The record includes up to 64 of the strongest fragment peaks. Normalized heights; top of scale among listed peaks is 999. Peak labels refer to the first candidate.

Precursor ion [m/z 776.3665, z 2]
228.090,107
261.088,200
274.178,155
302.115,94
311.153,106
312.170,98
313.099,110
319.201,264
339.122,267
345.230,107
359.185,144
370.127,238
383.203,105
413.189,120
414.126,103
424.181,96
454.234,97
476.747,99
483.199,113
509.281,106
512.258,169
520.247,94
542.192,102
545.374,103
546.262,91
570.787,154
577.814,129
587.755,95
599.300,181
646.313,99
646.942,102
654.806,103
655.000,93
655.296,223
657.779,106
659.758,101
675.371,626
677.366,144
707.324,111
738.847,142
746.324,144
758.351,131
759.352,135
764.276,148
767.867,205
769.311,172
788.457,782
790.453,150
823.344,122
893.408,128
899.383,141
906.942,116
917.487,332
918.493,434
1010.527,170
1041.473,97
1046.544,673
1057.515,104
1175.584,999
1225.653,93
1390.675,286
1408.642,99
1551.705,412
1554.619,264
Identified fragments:
  319.201 y3
  675.371 y6
  788.457 y7
  917.487 y8
  1046.544 y9
  1175.584 y10
  764.276 b7
  738.847 y13-H2O^2
Sequence: GSTMEEELENITAK
P(correct): 0.90
Modified residues: none
Molecular formula: C63H106N16O27S
Monoisotopic mass: 1550.7134 Da
Intensity explained: 33%
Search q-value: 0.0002
Source protein: Cytosolic phospholipase A2 (Pla2g4a, P47713)
Residues: 414-427
Protein's organism: Mus musculus
Observed mass: 1550.718 Da

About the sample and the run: The sample was sourced from Mus musculus. The enzyme used for digestion was trypsin. What were the spectra measured on? timsTOF Pro. Note that fragments of known charge are reported as if singly charged.